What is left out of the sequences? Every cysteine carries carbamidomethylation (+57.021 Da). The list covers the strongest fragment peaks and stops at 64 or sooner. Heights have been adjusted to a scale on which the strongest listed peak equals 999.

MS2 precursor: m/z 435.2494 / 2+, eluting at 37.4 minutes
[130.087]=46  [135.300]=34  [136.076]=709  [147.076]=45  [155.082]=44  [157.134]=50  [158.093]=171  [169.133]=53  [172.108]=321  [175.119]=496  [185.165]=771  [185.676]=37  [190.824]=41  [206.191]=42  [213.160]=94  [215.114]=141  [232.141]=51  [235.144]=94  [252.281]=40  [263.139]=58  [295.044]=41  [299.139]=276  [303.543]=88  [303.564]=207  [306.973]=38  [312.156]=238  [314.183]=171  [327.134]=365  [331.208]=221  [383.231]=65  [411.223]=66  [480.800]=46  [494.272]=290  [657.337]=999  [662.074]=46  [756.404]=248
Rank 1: IVYYVGR, almost certain
Modifications: none | Chemical formula: C42H64N10O10 | Monoisotopic mass: 868.4807 Da | Error: +4.1 ppm | Bonds covered: 6 of 6 | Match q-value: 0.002 | Protein: Transforming growth factor beta-1 proprotein (TGFB1, O19011) | Measured neutral mass: 868.484 Da | Specificity: one end was not made by the enzyme
Labelled peaks:
y5	657.337
a2	185.165
imm Y	136.076
y1	175.119
internal-YY	327.134
y4	494.272
internal-YY-CO	299.139
y6	756.404
y3	331.208
y3-NH3	314.183
y1-NH3	158.093
y2-NH3	215.114
internal-VY-CO	235.144
b2	213.160
internal-VY	263.139
y2	232.141

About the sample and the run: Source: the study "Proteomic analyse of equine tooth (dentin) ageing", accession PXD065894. Taxon: Equus caballus. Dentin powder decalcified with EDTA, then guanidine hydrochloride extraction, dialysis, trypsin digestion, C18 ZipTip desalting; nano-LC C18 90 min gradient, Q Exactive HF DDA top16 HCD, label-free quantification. Sample conditions: material: dentin. Digestion of the proteins employed trypsin. Acquisition was done on Q Exactive HF.